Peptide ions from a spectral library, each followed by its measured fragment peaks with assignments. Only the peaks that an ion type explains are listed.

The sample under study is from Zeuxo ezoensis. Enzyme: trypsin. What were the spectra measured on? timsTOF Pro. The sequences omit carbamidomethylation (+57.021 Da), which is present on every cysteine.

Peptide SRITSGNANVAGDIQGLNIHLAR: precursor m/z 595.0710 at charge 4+
359.241	180 y3
394.208	123 b8(2+)
442.713	53 b9-17(2+)
458.268	115 b4
478.276	88 int. LNIH
491.747	73 b10-18(2+)
492.242	113 b10-17(2+)
496.297	211 y4
545.298	98 b5
602.320	114 b6
609.376	112 y5
613.784	85 b13-17(2+)
616.346	71 y11-18(2+)
653.862	127 y12(2+)
699.346	61 b7-17
716.362	673 b7
723.417	661 y6
771.384	118 b16(2+)
787.401	398 b8
836.502	288 y7
876.495	146 y8-17
884.414	159 b9-17
893.527	999 y8
901.441	626 b9
972.510	106 a10
1000.516	478 b10
1021.580	738 y9
1134.663	321 y10
1243.586	49 b13
1377.756	402 y13
Match confidence: firm, 99%

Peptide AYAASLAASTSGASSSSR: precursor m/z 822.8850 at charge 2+
235.109	91 b2
272.158	100 int. ASL
306.144	226 b3
343.194	59 int. AASL
377.186	136 b4
436.215	169 y4
464.217	114 b5
523.243	126 y5
534.746	57 y12(2+)
549.301	55 a6
559.288	516 b6-18
577.297	319 b6
582.293	62 y13-18(2+)
591.288	72 y13(2+)
594.283	92 y6
648.335	391 b7
651.300	292 y7
701.362	165 b8-18
719.366	526 b8
738.334	443 y8
839.379	627 y9
926.411	715 y10
976.456	120 b11-18
979.447	143 y11-18
980.432	112 y11-17
997.448	997 y11
1050.462	76 y12-18
1068.478	999 y12
1122.546	81 b13
1163.568	102 y13-18
1181.574	227 y13
1268.608	447 y14
1410.666	251 y16
Match confidence: firm, 99%